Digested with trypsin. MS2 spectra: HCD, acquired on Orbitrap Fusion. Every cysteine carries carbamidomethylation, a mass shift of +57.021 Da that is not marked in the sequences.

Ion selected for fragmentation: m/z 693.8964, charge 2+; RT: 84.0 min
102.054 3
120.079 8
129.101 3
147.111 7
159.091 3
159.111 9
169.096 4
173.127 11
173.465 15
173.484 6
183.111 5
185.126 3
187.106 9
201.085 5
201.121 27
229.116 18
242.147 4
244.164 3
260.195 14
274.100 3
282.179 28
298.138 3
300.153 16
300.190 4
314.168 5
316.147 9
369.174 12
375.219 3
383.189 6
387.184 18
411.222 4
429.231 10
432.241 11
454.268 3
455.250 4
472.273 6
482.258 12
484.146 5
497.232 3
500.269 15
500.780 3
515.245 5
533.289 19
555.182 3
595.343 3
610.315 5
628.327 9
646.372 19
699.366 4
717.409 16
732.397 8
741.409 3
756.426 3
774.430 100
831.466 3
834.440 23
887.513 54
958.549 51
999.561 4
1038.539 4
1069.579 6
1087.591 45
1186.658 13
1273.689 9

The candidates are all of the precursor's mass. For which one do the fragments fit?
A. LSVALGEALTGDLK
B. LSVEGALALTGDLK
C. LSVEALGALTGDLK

Answer: C

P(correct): 0.99
Identified fragments: Imm-E (102.05), y1-H2O (129.10), y1 (147.11), internal SV-CO (159.11), internal SV-H2O (169.10), a2 (173.13), b2-H2O (183.11), internal AL (185.13), internal SV (187.11), internal EA (201.09), b2 (201.12), internal VE (229.12), internal ALG (242.15), y2 (260.20), internal TGD (274.10), b3-H2O (282.18), internal SVE-H2O (298.14), internal VEA (300.15), b3 (300.19), internal EAL (314.17), internal SVE (316.15), y3 (375.22), internal SVEA (387.18), b4-H2O (411.22), b4 (429.23), y4 (432.24), a5 (472.27), b5-H2O (482.26), b5 (500.27), y5 (533.29), b6-H2O (595.34), y6 (646.37), y7 (717.41), b8 (741.41), y8-H2O (756.43), y8 (774.43), y9 (887.51), y10 (958.55), y11-H2O (1069.58), y11 (1087.59), y12 (1186.66), y13 (1273.69)